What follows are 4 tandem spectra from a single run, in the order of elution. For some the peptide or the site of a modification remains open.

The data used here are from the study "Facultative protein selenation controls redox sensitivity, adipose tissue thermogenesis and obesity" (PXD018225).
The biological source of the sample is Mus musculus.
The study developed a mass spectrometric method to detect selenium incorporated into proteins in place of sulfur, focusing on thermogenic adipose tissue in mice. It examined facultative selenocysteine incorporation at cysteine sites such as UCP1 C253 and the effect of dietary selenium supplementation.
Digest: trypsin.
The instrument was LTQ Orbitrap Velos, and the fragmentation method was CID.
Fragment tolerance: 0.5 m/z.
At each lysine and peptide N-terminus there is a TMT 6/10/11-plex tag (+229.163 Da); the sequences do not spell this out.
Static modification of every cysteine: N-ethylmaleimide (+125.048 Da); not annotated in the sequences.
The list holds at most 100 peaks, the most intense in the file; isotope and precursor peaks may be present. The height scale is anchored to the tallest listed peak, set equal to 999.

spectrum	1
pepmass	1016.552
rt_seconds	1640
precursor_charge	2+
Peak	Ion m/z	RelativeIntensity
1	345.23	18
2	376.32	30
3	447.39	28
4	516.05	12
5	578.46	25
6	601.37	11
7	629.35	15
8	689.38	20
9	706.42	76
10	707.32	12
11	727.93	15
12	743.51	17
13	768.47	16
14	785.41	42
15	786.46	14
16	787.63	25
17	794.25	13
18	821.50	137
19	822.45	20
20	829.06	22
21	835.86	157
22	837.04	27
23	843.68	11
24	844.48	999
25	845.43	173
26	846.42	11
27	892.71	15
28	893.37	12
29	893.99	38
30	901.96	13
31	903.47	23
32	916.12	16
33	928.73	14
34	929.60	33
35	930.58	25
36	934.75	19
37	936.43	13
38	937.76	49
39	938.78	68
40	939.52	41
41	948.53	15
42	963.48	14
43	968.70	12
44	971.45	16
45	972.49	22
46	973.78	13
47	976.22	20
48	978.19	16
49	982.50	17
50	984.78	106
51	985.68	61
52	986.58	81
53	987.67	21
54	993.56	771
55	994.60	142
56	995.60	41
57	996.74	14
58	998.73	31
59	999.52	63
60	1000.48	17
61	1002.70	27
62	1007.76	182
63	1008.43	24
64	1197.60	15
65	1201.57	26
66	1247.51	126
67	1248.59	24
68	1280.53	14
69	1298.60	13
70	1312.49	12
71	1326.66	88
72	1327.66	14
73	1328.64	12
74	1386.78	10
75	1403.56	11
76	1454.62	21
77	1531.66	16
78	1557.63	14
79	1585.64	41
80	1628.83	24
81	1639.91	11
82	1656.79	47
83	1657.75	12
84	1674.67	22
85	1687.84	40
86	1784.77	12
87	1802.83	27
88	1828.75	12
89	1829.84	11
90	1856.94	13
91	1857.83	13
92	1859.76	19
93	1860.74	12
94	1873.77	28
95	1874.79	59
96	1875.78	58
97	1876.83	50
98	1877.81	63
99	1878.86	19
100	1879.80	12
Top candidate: DNGIRPS[Formyl]SLEQMAK
Assignment confidence: toss-up, 45%
Runners-up: DNGIRPSS[Formyl]LEQMAK (toss-up, 45%)
The site of the modification is ambiguous.
Neutral mass: 2031.089 Da
Peak labels, assuming the first: 376.32 (y1 +K) | 447.39 (y2 +A) | 578.46 (y3 +M) | 706.42 (y4 +Q) | 1247.51 (y9) | 787.63 (y12++ +GIR) | 1687.84 (y13 +N) | 844.48 (y13++) | 785.41 (b5) | 1326.66 (b10) | 1454.62 (b11 +Q) | 1585.64 (b12 +M) | 1656.79 (b13 +A) | 689.38 (y4-NH3) | 1628.83 (a13) | 835.86 (y13-H2O++ or y13-NH3++) | 1007.76 (p-H2O++) | 707.32 (y4 iso1) | 786.46 (b5 iso1) | 1248.59 (y9 iso1) | 1327.66 (b10 iso1) | 1657.75 (b13 iso1)

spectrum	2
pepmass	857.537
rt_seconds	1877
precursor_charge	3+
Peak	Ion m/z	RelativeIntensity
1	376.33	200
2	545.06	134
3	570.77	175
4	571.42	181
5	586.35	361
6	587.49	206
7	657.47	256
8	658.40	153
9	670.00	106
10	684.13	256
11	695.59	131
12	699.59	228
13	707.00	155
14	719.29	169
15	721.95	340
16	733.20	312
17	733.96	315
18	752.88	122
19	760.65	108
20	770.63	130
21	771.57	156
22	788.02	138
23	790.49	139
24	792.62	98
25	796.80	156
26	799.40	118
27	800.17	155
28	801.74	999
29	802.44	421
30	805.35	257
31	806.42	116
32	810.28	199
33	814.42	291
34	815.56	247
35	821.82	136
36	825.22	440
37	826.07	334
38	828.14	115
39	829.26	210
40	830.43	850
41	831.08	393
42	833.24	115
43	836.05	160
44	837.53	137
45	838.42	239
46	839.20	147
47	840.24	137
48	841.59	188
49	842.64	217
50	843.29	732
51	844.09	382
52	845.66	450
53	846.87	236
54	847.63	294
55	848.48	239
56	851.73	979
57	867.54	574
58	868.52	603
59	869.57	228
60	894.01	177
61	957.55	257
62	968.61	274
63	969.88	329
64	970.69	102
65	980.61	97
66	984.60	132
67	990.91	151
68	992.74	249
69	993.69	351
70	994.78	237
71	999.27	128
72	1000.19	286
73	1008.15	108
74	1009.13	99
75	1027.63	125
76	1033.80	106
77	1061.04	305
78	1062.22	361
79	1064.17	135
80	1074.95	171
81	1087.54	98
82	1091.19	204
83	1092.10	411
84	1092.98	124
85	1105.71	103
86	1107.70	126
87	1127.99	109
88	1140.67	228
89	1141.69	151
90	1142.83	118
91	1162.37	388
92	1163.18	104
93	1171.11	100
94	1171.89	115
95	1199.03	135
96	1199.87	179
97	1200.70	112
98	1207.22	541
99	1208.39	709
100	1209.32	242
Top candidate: SQQPLKPQVHTPIAPIK picked at isotope +1
Assignment confidence: near certain, 99%
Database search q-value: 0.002
Neutral mass: 2569.589 Da (M+1 peak)
Peak labels: 376.33 (y1 +K) | 586.35 (y3 +PI) | 657.47 (y4 +A) | 770.63 (y5 +I) | 867.54 (y6 +P) | 968.61 (y7 +T) | 1105.71 (y8 +H) | 894.01 (y12++) | 999.27 (y14++ +PL) | 1140.67 (b6) | 733.20 (b9++ +PQV) | 801.74 (b10++ +H) | 992.74 (b14++) | 1141.69 (b6 iso1)

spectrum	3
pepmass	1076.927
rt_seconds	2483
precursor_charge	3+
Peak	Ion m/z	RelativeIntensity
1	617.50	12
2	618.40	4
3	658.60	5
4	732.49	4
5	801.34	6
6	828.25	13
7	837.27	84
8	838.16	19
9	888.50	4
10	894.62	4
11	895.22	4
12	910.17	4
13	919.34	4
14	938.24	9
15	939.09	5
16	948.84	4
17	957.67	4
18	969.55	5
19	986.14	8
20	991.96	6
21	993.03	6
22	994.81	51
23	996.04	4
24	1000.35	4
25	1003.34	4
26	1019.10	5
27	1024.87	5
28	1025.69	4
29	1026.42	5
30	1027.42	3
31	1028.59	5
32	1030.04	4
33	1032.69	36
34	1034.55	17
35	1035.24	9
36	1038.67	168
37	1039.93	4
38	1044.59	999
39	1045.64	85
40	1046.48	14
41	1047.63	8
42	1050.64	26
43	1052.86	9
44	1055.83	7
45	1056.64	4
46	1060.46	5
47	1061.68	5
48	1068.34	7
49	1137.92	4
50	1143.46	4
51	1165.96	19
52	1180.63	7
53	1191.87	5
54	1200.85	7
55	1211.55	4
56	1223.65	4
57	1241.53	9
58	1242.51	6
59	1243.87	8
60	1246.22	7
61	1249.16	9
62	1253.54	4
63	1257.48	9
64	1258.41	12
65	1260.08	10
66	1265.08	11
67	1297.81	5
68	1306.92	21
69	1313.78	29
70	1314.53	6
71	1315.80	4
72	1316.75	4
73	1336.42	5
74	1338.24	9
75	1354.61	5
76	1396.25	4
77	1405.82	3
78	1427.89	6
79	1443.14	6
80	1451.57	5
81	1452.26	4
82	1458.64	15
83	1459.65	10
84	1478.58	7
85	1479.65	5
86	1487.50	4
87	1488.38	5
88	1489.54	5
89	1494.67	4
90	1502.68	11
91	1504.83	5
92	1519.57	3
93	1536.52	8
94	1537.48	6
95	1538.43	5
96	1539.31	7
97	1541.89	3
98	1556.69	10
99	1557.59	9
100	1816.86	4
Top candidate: NLTSSSLNDIS[Phospho]DKPEKDQLK
Assignment confidence: long shot, 15%
Runners-up: NLTSSS[Phospho]LNDISDKPEKDQLK (long shot, 15%); NLTS[Phospho]SSLNDISDKPEKDQLK (long shot, 15%); NLTSS[Phospho]SLNDISDKPEKDQLK (long shot, 10%)
The site of the modification is ambiguous.
Neutral mass: 3227.759 Da
Peak labels, assuming the first: 837.27 (y8++) | 1306.92 (b17++) | 1044.59 (p-H3PO4+++)

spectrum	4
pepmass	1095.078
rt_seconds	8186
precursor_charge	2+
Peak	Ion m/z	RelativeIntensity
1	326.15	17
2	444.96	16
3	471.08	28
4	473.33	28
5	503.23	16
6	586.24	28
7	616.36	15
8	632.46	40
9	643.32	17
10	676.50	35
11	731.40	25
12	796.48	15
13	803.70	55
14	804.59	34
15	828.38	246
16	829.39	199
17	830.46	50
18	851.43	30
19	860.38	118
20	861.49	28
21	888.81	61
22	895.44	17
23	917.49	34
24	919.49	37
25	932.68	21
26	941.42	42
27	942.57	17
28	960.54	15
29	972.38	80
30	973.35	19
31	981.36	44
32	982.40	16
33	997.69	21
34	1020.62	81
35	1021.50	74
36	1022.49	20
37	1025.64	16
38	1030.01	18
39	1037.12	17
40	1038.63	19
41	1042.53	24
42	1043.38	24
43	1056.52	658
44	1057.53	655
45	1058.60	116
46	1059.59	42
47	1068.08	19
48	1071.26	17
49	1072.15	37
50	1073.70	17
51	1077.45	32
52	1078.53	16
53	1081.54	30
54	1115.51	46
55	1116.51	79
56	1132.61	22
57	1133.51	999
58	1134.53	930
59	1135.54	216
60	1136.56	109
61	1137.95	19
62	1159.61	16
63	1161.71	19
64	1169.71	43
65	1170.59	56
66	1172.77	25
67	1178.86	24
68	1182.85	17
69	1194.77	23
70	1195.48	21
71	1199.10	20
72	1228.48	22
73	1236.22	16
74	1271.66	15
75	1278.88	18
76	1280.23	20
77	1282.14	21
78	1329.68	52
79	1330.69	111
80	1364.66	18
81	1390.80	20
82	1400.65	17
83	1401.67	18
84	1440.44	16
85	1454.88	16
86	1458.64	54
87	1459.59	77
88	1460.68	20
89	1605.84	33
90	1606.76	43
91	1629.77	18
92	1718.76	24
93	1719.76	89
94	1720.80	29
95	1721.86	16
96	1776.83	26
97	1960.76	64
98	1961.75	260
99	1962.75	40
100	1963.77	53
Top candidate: SMIDNETLPVEFLGGQPL
Assignment confidence: near certain, 99%
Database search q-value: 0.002
Neutral mass: 2188.141 Da
Peak labels: 471.08 (y5) | 731.40 (y7 +FL) | 860.38 (y8 +E) | 1056.52 (y10 +PV) | 1169.71 (y11 +L) | 919.49 (b6) | 1020.62 (b7 +T) | 1133.51 (b8 +L) | 1329.68 (b10 +PV) | 1458.64 (b11 +E) | 1605.84 (b12 +F) | 1718.76 (b13 +L) | 941.42 (y9-H2O) | 1115.51 (b8-H2O) | 1116.51 (b8-NH3) | 861.49 (y8 iso1) | 942.57 (y9-H2O iso1)